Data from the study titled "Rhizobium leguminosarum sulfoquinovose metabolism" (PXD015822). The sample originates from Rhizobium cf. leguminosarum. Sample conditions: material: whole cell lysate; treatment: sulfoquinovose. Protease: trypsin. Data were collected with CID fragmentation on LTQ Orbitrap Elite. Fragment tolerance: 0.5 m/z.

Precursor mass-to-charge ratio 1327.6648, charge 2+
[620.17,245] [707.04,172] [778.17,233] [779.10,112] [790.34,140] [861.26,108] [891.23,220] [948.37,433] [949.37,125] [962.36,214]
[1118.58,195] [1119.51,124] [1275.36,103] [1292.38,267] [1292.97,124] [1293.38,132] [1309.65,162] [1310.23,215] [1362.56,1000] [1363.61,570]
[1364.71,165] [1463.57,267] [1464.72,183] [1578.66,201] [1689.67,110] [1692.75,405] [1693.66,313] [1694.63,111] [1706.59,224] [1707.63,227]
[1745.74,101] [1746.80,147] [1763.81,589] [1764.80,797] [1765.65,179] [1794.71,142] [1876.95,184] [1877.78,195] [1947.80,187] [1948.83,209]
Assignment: DYDEALAIANDTPFGLSAGIATTSLK
Confidence: very likely, 90%
Elemental formula: C117H184N28O42
Calculated monoisotopic mass: 2653.3123 Da
Precursor mass error: +1.0 ppm
Cleavages seen: 12 of 25
Neutral mass: 2653.315 Da
Order taken from the database: D1-L6, P13-F14, G15-L16, G19-I20, A21-K26
Fragment ions: y(14) at 1362.56 | y(18) iso1 at 1764.80 | y(18) at 1763.81 | y(14) iso1 at 1363.61 | y(10) at 948.37 | y(17) at 1692.75 | y(17) iso1 at 1693.66 | b(12) at 1292.38 | y(15) at 1463.57 | y(6) at 620.17 | b(7) at 778.17 | b(16) iso1 at 1707.63 | b(16) at 1706.59 | b(8) at 891.23 | b(9) at 962.36 | y(20) iso1 at 1948.83 | y(16) at 1578.66 | y(12) at 1118.58 | y(19) iso1 at 1877.78 | y(20) at 1947.80 | y(19) at 1876.95 | y(15) iso1 at 1464.72 | b(6) at 707.04 | y(18)-NH3 at 1746.80 | y(8) at 790.34 | y(10) iso1 at 949.37 | y(12) iso1 at 1119.51 | b(7) iso1 at 779.10 | b(16)-NH3 at 1689.67 | y(9) at 861.26 | b(12)-NH3 at 1275.36 | y(18)-H2O at 1745.74